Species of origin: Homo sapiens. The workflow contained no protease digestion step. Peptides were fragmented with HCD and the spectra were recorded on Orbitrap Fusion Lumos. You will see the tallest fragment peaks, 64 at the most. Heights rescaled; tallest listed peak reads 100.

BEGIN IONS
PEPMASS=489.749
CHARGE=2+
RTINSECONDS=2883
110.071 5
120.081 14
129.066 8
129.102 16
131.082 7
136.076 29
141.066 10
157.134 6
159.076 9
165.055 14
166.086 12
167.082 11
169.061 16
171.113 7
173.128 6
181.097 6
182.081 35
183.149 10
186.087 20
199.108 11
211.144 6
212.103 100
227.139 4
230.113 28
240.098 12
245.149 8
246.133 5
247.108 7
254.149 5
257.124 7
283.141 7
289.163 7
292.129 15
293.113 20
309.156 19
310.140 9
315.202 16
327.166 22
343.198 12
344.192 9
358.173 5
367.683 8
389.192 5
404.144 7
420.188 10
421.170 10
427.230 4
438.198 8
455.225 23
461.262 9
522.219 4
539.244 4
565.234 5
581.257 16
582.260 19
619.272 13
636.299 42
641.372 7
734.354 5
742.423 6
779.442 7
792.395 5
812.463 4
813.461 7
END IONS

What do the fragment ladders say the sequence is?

The 2+ precursor at m/z 489.749 corresponds to a neutral mass of 977.483 Da.

y series, C-terminal end first, starting from the mass of water plus a proton (19.018):
y1 182.081: +163.063 = Y
y2 310.140: +128.059 = Q
y3 438.198: +128.058 = Q
y4 539.244: +101.046 = T
y5 636.299: +97.055 = P
MH+ exceeds the last y ion by 342.19, corresponding to possibly R + W

b ions in order from the N-terminus, measured from a proton (1.007):
b2 159.076: +158.069 = possibly A + S, or G + T
b3 230.113: +71.037 = A
b4 343.198: +113.085 = L/I

Reading, N- to C-terminus: <158.069>ALPTQQY (unresolved stretches are given as masses). Each L may be isoleucine.

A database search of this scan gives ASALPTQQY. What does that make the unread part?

158.069 Da is AS, whose residues add up to 158.069.
Calculated mass 977.482 Da; observed 977.483 Da.

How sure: almost certain, 99%
Assignments: [(212.10, "b3-H2O"), (636.30, "y5"), (182.08, "y1"), (136.08, "immonium Y"), (230.11, "b3"), (455.23, "int. PTQQ"), (327.17, "int. PTQ"), (293.11, "y2-NH3"), (309.16, "int. PTQ-H2O"), (315.20, "a4"), (292.13, "y2-H2O"), (619.27, "y5-NH3"), (343.20, "b4"), (199.11, "int. PT"), (420.19, "y3-H2O"), (421.17, "y3-NH3"), (141.07, "b2-H2O"), (183.15, "int. LP-CO"), (310.14, "y2"), (159.08, "b2"), (438.20, "y3"), (131.08, "a2"), (171.11, "int. PT-CO"), (257.12, "int. QQ"), (181.10, "int. PT-H2O"), (211.14, "int. LP"), (358.17, "int. TQQ"), (522.22, "y4-NH3"), (539.24, "y4")]